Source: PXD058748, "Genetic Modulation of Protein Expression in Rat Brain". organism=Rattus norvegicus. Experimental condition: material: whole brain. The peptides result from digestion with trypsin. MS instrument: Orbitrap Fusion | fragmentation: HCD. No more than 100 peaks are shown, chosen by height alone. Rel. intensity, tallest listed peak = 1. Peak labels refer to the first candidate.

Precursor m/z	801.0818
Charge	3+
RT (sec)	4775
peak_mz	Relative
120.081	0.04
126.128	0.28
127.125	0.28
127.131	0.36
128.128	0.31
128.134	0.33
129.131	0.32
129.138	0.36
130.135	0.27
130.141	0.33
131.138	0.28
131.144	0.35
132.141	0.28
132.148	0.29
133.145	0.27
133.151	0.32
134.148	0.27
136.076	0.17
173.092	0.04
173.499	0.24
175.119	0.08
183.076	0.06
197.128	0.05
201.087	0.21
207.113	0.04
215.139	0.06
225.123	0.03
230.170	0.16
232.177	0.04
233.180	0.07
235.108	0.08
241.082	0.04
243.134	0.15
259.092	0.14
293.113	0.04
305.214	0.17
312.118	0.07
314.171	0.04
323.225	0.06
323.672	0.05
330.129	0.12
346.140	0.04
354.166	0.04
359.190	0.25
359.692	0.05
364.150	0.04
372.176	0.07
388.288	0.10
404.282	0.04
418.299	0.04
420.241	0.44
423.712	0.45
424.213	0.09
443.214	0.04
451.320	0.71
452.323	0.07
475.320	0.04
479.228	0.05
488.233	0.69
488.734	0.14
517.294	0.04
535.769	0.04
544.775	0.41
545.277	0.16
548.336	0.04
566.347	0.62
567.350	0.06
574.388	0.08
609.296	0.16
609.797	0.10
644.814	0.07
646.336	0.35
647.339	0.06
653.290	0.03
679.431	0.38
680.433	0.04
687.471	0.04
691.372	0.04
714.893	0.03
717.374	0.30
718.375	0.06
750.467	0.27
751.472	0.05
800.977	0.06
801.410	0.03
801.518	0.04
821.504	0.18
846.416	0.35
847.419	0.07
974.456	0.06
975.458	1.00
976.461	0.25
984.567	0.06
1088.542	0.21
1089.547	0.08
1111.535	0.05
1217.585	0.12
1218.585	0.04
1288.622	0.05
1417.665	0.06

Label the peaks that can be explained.
975.458	b6
451.320	y1
566.347	y2
420.241	b1
679.431	y3
127.131	reporter
129.138	reporter
646.336	b3
131.144	reporter
846.416	b5
128.134	reporter
130.141	reporter
129.131	reporter
133.151	reporter
128.128	reporter
717.374	b4
132.148	reporter
127.125	reporter
131.138	reporter
132.141	reporter
126.128	reporter
750.467	y4
133.145	reporter
134.148	reporter
130.135	reporter
976.461	b6 13C
201.087	internal-EA
1088.542	b7
821.504	y5
305.214	intact tag
136.076	Y immonium
243.134	internal-EI
259.092	internal-EE
1217.585	b8
330.129	internal-EAE
235.108	internal-YA
1089.547	b7 13C
372.176	internal-EEI
847.419	b5 13C
312.118	internal-EAE-H2O
452.323	y1 13C
567.350	y2 13C
984.567	y6
1417.665	b10
718.375	b4 13C
183.076	internal-EA-H2O
215.139	internal-EI-CO
647.339	b3 13C
751.472	y4 13C
1288.622	b9
207.113	internal-YA-CO
364.150	internal-AEY
517.294	b2
314.171	internal-IEA
293.113	internal-EY
346.140	internal-AEY-H2O
354.166	internal-EEI-H2O
548.336	y2-H2O
680.433	y3 13C
1218.585	b8 13C
241.082	internal-EE-H2O
173.092	internal-EA-CO
443.214	internal-AEEI
225.123	internal-EI-H2O

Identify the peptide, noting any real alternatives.
[TMTpro]-DPEAEEIEAEYAALDK[TMTpro] (prob. 0.99)

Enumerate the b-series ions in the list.
b1, b2, b3, b4, b5, b6, b7, b8, b9 and b10.